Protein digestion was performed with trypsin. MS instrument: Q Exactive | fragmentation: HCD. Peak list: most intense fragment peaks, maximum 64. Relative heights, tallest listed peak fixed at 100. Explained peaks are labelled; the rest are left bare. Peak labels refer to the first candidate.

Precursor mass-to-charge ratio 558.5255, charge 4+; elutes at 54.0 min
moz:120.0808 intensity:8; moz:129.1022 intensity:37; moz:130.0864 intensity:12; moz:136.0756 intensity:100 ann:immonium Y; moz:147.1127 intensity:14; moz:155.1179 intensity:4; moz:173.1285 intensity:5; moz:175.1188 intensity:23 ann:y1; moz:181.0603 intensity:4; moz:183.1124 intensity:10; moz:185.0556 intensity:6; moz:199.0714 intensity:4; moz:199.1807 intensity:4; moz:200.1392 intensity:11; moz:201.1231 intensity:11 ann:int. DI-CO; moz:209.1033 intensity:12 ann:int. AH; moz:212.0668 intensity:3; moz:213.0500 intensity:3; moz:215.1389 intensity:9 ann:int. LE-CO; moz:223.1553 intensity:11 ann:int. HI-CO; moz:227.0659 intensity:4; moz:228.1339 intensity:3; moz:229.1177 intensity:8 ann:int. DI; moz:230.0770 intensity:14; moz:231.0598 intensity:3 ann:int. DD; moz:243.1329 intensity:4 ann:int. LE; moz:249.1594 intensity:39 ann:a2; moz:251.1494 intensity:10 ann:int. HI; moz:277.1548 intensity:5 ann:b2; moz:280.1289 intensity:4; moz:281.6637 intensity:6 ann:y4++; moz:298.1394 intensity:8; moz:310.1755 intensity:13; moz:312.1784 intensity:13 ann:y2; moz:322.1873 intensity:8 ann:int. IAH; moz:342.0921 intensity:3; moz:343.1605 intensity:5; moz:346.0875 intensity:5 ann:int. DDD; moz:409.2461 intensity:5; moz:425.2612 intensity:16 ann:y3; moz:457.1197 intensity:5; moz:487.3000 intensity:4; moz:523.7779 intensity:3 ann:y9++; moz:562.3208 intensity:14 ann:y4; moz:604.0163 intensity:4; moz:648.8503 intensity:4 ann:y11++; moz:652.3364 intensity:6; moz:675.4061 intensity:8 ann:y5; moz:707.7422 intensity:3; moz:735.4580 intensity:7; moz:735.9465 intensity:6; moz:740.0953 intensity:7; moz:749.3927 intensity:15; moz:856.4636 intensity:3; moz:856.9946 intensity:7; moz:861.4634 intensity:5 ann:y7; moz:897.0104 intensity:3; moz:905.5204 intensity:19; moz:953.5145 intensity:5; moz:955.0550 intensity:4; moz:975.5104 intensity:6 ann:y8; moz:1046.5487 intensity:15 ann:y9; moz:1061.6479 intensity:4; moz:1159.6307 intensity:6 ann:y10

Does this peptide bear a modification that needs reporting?
No modifications to list.

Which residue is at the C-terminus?
Arginine, R.

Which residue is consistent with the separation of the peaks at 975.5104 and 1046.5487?
Observed difference: 71.0383. Matching residue: alanine (A). Residue mass: 71.0371.

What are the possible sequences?
YLEDDDIAHIANGELHIHR
Match confidence: 99%

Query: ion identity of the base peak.
The peak at m/z 136.0756 is assigned to immonium Y, which represents the immonium ion of tyrosine.